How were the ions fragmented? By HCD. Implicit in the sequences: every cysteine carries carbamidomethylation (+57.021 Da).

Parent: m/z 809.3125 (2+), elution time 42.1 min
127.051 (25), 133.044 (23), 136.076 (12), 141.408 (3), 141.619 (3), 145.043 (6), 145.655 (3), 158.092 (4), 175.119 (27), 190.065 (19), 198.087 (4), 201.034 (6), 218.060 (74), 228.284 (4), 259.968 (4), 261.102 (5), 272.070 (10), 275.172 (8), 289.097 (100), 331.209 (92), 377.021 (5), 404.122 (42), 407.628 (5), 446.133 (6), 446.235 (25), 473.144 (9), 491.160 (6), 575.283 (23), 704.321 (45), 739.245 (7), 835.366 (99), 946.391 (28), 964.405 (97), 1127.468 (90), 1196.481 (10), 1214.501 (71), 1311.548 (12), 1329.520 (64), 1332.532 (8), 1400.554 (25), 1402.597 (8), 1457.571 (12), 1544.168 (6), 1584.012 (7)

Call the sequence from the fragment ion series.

Precursor neutral mass is 1616.610 Da (m/z 809.3125, charge state 2+).

The y series goes from the C-terminus, and its starting value is water plus a proton (19.018):
y1 175.119: +156.101 = R
y(n) 331.209: +156.090 = a gap consistent with R, or G + V
y(n) 446.235: +115.026 = D
y(n) 575.283: +129.048 = E
y(n) 704.321: +129.038 = E
y(n) 835.366: +131.045 = M
y(n) 964.405: +129.039 = E
y(n) 1127.468: +163.063 = Y
y(n) 1214.501: +87.033 = S
y(n) 1329.520: +115.019 = D
y(n) 1400.554: +71.034 = A
y(n) 1457.571: +57.017 = G
Remainder from the last y ion to MH+: 160.05 = C(+57.02)

The b series goes from the N-terminus, and its starting value is a proton (1.007):
b2 218.060: +217.053 = a gap consistent with C(+57.02) + G
b3 289.097: +71.037 = A
b4 404.122: +115.025 = D
b5 491.160: +87.038 = S

From these steps alone: CGADSYEMEED[156.090 Da]R.

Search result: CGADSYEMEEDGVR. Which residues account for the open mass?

156.090 = GV (calculated 156.090)
Its calculated mass is 1616.608 Da, and the precursor gives 1616.610.

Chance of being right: 0.99
Fragment annotation: 175.119 y1+ +R, 331.209 y3+ +GV, 446.235 y4+ +D, 575.283 y5+ +E, 704.321 y6+ +E, 835.366 y7+ +M, 964.405 y8+ +E, 1127.468 y9+ +Y, 1214.501 y10+ +S, 1329.520 y11+ +D, 1400.554 y12+ +A, 1457.571 y13+ +G, 218.060 b2+ +CG, 289.097 b3+ +A, 404.122 b4+ +D, 491.160 b5+ +S, 158.092 y1-NH3+, 946.391 y8-H2O+, 1196.481 y10-H2O+, 473.144 b5-H2O+, 133.044 a1+, 190.065 a2+, 261.102 a3+, 136.076 immonium Y